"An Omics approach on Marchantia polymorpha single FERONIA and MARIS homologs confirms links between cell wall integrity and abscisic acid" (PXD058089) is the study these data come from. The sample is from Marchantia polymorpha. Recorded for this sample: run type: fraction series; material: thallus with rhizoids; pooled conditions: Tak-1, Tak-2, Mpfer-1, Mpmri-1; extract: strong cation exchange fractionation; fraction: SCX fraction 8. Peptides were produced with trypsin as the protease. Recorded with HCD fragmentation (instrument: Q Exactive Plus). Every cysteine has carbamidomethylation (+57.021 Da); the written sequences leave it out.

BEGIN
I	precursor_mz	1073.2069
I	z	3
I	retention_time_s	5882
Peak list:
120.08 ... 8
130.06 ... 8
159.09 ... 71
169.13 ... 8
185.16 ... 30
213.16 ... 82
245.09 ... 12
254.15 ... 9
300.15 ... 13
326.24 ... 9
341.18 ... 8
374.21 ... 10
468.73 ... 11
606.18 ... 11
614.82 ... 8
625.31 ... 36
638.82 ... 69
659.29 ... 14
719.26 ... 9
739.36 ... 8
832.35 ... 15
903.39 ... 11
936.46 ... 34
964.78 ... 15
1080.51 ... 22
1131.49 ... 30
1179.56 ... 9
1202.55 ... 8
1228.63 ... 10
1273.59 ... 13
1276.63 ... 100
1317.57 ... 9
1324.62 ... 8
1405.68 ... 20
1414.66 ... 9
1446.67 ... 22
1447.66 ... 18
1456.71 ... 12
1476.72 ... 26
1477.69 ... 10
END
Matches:
- VLLPM(+15.99)MDDILALDWVAEPVGSPVDGGHGAAR [0.60]
- VLLPMM(+15.99)DDILALDWVAEPVGSPVDGGHGAAR [0.30]
The fragments leave the site open.
Observed mass: 3216.599 Da
Assigned peaks (top candidate): 159.09: Imm-W, 185.16: a2, 213.16: b2, 245.09: int PM(+15.99), 254.15: int PVG, 300.15: int ALD, 326.24: b3, 341.18: int PVGS, 374.21: y4, 468.73: y10++, 625.31: y7, 638.82: y14++, 719.26: int PM(+15.99)MDDI, 936.46: y10, 964.78: y28+++, 1080.51: y12, 1228.63: b11, 1276.63: y14, 1324.62: y26++, 1405.68: y15, 1446.67: y28++, 1476.72: y16